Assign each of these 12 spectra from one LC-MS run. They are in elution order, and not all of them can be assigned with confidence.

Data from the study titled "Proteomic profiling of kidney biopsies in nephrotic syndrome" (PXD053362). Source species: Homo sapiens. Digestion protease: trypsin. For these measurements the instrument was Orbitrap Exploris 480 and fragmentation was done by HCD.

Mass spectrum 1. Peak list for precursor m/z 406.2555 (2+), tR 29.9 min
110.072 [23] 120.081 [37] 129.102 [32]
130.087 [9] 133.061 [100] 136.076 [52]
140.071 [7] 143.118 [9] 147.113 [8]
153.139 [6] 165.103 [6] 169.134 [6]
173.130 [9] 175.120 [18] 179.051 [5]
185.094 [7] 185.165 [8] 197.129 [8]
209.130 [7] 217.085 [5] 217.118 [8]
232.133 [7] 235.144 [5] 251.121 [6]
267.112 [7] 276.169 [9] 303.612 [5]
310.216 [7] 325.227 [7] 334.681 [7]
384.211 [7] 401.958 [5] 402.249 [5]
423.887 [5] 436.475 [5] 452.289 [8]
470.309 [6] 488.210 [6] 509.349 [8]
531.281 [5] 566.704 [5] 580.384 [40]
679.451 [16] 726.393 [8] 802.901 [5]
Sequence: KPVIAAVN - 95%
Annotation: 133.061 [y1], 580.384 [b6], 679.451 [b7], 509.349 [b5], 452.289 [PVIAA internal], 310.216 [PVI internal], 232.133 [y2], 325.227 [b3], 209.130 [b2-NH3]

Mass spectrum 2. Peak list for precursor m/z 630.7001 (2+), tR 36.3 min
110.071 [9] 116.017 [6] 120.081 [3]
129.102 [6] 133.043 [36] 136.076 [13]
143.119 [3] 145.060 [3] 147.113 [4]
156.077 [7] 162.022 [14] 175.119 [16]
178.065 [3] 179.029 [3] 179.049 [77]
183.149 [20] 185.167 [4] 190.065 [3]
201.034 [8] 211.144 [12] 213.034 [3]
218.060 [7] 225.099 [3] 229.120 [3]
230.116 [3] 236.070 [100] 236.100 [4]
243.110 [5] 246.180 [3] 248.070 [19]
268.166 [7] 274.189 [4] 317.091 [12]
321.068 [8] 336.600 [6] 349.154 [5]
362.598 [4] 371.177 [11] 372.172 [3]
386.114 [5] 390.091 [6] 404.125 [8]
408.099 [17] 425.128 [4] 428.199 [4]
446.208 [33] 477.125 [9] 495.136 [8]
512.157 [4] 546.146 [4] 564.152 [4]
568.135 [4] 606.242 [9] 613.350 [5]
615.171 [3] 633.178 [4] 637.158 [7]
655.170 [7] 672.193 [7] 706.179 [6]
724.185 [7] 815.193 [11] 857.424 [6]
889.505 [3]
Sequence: SC(cam)C(cam)SC(cam)C(cam)PLGC(cam) - 99%
Annotation: 236.070 [y2], 179.049 [y1], 133.043 [imm C(cam)], 446.208 [y4], 183.149 [PL-CO internal], 248.070 [b2], 408.099 [b3], 211.144 [PL internal], 815.193 [b6], 371.177 [C(cam)PL internal], 477.125 [b4-H2O], 606.242 [y5], 495.136 [b4], 321.068 [C(cam)C(cam) internal], 655.170 [b5], 637.158 [b5-H2O], 268.166 [PLG internal], 218.060 [y2-H2O], 390.091 [b3-H2O], 349.154 [y3], 568.135 [C(cam)C(cam)SC(cam) internal], 428.199 [y4-H2O]

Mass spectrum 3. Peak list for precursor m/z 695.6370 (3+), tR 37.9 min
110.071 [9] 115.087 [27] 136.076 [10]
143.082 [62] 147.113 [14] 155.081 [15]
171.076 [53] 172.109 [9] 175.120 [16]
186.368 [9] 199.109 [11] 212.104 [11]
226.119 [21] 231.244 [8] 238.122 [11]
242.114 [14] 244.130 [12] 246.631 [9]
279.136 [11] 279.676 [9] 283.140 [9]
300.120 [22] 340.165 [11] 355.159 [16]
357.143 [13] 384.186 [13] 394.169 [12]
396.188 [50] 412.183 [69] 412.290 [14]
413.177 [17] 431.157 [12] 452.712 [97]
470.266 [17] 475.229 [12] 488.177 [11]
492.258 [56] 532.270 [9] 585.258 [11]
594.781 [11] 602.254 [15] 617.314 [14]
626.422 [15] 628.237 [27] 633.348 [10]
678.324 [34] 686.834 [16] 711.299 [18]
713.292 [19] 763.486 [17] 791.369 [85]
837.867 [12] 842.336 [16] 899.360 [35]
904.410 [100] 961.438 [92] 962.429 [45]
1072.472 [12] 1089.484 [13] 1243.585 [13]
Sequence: GP(ox)P(ox)GAP(ox)GEMGPQGP(ox)P(ox)GEP(ox)GFR - 70%
Annotation: 904.410 [y8], 452.712 [y8^2+], 961.438 [y9], 791.369 [y7], 412.183 [b5], 143.082 [a2], 492.258 [y4], 171.076 [b2], 396.188 [y7^2+], 899.360 [b10], 678.324 [y6], 300.120 [P(ox)GE internal], 226.119 [PQ internal], 711.299 [b8], 355.159 [P(ox)P(ox)GA internal], 175.120 [y1], 842.336 [b9], 155.081 [GP internal], 242.114 [P(ox)GA internal], 357.143 [GEP(ox)G internal], 1243.585 [y12], 384.186 [a5], 1089.484 [y10], 394.169 [b5-H2O], 1072.472 [y10-NH3], 475.229 [y4-NH3], 431.157 [P(ox)GEM internal], 585.258 [y11-NH3^2+], 238.122 [y4-NH3^2+], 340.165 [GPQG internal], 246.631 [y4^2+], 283.140 [GPQ internal]

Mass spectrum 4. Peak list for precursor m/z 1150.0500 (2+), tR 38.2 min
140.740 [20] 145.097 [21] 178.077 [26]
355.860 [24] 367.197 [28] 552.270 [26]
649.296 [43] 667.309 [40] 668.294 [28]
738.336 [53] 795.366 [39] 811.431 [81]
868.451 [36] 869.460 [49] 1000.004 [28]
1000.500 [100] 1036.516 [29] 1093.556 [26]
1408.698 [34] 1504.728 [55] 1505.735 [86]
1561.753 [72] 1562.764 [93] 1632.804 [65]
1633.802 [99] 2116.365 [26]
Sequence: GEGGPP(ox)GVAGPP(ox)GGSGPAGP(ox)P(ox)GPQGVK - 15%; else GEGGPP(ox)GVAGPP(ox)GGSGPAGPP(ox)GP(ox)QGVK - 15%
These differ only in where the modification sits.
Annotation (best match): 1633.802 [y19 iso1], 1562.764 [y18 iso1], 1505.735 [y17 iso1], 811.431 [y8], 1561.753 [y18], 1632.804 [y19], 1504.728 [y17], 738.336 [b9], 649.296 [b8-H2O], 667.309 [b8], 795.366 [b10], 868.451 [y9], 367.197 [PP(ox)GV internal], 1000.004 [y23^2+], 1093.556 [y12]

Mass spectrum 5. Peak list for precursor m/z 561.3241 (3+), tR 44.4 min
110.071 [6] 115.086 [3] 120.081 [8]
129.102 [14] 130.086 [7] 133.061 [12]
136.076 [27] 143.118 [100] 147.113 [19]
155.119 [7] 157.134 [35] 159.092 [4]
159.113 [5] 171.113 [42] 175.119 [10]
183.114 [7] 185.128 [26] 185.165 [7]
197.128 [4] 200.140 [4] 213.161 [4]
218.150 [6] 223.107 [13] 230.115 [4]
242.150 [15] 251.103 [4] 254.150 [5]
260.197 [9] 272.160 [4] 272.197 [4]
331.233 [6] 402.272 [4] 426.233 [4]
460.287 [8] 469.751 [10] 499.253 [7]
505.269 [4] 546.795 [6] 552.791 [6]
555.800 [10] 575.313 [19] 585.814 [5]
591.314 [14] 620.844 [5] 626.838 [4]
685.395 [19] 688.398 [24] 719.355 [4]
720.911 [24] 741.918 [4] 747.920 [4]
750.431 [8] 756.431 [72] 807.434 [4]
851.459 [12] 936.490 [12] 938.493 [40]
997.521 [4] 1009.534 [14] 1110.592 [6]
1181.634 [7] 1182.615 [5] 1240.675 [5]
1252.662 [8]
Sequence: AVAASKERN(-nh3)GLSLAALK - 35%
Annotation: 143.118 [a2], 756.431 [y15^2+], 171.113 [b2], 157.134 [LA-CO internal], 185.128 [LA internal], 720.911 [y14^2+], 685.395 [y13^2+], 147.113 [y1], 242.150 [b3], 129.102 [y1-H2O], 260.197 [y2], 130.086 [y1-NH3], 331.233 [y3], 254.150 [SLA-H2O internal], 272.160 [SLA internal], 230.115 [AAS internal], 402.272 [y4], 747.920 [y15-NH3^2+]

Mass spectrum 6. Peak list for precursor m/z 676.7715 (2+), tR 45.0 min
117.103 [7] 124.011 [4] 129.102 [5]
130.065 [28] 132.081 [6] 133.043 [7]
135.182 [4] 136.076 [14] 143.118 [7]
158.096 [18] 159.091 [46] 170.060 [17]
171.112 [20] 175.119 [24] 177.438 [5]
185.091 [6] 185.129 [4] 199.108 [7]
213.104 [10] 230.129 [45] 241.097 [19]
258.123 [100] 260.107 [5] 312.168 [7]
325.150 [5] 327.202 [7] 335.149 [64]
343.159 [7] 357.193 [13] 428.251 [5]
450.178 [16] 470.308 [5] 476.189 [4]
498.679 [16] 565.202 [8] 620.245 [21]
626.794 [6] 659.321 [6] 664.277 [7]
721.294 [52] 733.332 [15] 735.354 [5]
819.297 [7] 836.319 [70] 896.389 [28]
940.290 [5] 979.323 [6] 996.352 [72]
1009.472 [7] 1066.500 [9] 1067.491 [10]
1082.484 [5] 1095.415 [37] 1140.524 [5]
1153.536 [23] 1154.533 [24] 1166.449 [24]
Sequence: WAVC(cam)N(deam)GVDDC(cam)R - 99%
Annotation: 258.123 [b2], 996.352 [y8], 836.319 [y7], 335.149 [y2], 721.294 [y6], 159.091 [imm W], 230.129 [a2], 1095.415 [y9], 175.119 [y1], 1166.449 [y10], 171.112 [AV internal], 498.679 [y8^2+], 450.178 [y3], 357.193 [b3], 565.202 [y4], 819.297 [y7-NH3], 133.043 [imm C(cam)], 143.118 [AV-CO internal], 664.277 [y5], 979.323 [y8-NH3], 260.107 [VC(cam) internal]

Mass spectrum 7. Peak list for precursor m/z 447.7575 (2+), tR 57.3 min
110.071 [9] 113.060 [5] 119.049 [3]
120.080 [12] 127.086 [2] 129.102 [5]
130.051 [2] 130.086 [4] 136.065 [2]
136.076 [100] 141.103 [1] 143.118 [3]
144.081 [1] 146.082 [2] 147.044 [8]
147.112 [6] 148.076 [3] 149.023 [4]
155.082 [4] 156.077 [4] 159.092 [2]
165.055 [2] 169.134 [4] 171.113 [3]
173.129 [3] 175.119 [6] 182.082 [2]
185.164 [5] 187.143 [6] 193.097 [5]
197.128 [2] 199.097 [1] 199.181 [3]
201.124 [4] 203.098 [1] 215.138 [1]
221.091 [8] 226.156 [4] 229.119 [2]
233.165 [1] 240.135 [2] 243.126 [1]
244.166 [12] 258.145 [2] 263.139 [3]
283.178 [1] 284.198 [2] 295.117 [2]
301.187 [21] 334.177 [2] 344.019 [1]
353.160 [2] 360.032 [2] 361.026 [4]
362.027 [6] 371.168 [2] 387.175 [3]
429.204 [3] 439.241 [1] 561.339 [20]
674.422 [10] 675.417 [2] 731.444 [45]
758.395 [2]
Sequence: YGILFGPK - 99%
Annotation: 136.076 [imm Y], 731.444 [y7], 301.187 [y3], 561.339 [y5], 244.166 [y2], 120.080 [imm F], 674.422 [y6], 221.091 [b2], 147.112 [y1], 129.102 [y1-H2O], 193.097 [a2], 130.086 [y1-NH3], 155.082 [GP internal], 226.156 [y2-H2O], 143.118 [GI-CO internal], 171.113 [GI internal], 284.198 [GIL internal], 127.086 [GP-CO internal], 334.177 [b3], 283.178 [y3-H2O], 439.241 [parent-NH3^2+]

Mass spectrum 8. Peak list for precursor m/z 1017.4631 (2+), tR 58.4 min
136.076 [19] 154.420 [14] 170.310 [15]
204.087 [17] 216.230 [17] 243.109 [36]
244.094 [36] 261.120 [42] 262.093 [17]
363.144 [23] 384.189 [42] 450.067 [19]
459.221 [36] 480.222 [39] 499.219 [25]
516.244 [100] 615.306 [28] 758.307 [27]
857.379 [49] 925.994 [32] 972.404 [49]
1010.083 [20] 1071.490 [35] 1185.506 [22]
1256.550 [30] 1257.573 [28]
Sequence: NEHVDYVDVGGAYVGPTQN - 99%
Annotation: 516.244 [y5], 857.379 [b7], 972.404 [b8], 261.120 [y2], 384.189 [GPTQ internal], 480.222 [b4], 243.109 [y2-H2O], 459.221 [y4], 244.094 [b2], 1071.490 [b9], 1256.550 [b12], 615.306 [y6], 758.307 [b6], 499.219 [y5-NH3], 363.144 [b3-H2O], 1185.506 [b11], 136.076 [imm Y]

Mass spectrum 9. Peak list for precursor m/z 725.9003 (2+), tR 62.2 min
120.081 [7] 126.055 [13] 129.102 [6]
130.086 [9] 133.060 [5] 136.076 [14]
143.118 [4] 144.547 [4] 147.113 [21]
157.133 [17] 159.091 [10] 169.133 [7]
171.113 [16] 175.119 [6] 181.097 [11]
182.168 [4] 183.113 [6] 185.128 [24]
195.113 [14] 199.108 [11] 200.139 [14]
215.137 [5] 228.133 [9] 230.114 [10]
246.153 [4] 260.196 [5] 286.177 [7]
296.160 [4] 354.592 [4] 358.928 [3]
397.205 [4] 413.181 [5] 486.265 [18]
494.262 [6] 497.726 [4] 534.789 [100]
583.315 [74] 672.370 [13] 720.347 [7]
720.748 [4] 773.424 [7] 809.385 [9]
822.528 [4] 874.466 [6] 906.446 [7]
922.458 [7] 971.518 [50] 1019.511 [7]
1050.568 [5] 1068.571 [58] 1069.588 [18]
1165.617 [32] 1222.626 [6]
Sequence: ALTPPPTTPEWIK - 99%
Annotation: 534.789 [y9^2+], 583.315 [y10^2+], 1068.571 [y9], 971.518 [y8], 1165.617 [y10], 185.128 [b2], 147.113 [y1], 486.265 [y8^2+], 157.133 [a2], 171.113 [TP-CO internal], 195.113 [PP internal], 672.370 [y5], 181.097 [TP-H2O internal], 199.108 [TP internal], 159.091 [imm W], 130.086 [y1-NH3], 286.177 [b3], 773.424 [y6], 874.466 [y7], 129.102 [y1-H2O], 494.262 [PPPTT internal], 413.181 [PEW internal], 1050.568 [y9-H2O], 215.137 [LT internal], 260.196 [y2], 397.205 [PPTT internal], 296.160 [TPP internal]

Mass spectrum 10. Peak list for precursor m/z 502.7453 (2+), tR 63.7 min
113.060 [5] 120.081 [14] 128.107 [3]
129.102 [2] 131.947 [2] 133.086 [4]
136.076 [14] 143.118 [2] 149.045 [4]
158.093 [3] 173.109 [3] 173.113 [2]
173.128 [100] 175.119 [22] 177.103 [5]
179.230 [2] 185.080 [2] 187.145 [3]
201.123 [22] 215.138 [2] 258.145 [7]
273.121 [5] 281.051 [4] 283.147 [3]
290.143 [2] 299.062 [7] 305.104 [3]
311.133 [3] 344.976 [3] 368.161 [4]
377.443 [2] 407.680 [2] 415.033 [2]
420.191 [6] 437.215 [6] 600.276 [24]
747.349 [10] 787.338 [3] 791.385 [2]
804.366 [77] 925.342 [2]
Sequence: SLGFYFDR - 99%
Annotation: 173.128 [a2], 804.366 [y6], 600.276 [y4], 175.119 [y1], 201.123 [b2], 120.081 [imm F], 136.076 [imm Y], 747.349 [y5], 258.145 [b3], 420.191 [y3-NH3], 437.215 [y3], 273.121 [y2-NH3], 368.161 [GFY internal], 158.093 [y1-NH3], 787.338 [y6-NH3], 290.143 [y2]

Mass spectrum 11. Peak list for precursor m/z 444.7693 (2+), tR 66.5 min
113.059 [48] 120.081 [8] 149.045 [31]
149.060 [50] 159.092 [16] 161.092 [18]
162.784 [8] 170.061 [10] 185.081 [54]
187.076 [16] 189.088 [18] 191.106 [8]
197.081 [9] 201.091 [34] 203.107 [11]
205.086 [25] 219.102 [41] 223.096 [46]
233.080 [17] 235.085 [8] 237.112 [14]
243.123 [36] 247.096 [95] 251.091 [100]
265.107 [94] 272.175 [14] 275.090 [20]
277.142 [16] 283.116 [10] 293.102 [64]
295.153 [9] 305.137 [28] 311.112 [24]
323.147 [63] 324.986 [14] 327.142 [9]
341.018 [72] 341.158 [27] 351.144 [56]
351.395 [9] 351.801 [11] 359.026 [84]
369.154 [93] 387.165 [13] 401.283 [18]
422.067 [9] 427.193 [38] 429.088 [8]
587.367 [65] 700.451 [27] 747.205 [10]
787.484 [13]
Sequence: TSIWLLR - 80%
Annotation: 587.367 [y4], 700.451 [y5], 161.092 [a2], 189.088 [b2], 401.283 [y3], 159.092 [imm W], 787.484 [y6]

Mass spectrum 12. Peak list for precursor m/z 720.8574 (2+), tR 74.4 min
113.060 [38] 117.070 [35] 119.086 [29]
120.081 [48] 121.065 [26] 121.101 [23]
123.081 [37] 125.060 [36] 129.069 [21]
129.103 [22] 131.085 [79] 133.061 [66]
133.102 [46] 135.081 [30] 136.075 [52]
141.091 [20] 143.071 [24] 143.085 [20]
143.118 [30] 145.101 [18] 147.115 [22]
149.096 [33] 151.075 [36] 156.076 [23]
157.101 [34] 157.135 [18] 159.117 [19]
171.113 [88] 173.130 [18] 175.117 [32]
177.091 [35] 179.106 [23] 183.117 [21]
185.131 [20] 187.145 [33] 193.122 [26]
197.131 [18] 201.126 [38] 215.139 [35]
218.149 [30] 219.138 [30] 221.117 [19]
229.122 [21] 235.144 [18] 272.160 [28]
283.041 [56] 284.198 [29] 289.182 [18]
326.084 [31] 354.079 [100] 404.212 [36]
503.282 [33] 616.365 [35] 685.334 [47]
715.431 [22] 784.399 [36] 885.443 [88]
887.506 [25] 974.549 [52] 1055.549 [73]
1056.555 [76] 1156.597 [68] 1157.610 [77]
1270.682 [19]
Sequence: C(triox)MALSTAVLVGEAK - 90%
Annotation: 354.079 [b3], 283.041 [b2], 974.549 [y10], 201.126 [y2-NH3], 404.212 [y4], 616.365 [y6], 503.282 [y5], 326.084 [a3], 218.149 [y2], 284.198 [AVL internal], 272.160 [ALS internal], 147.115 [y1], 129.103 [y1-H2O], 715.431 [y7]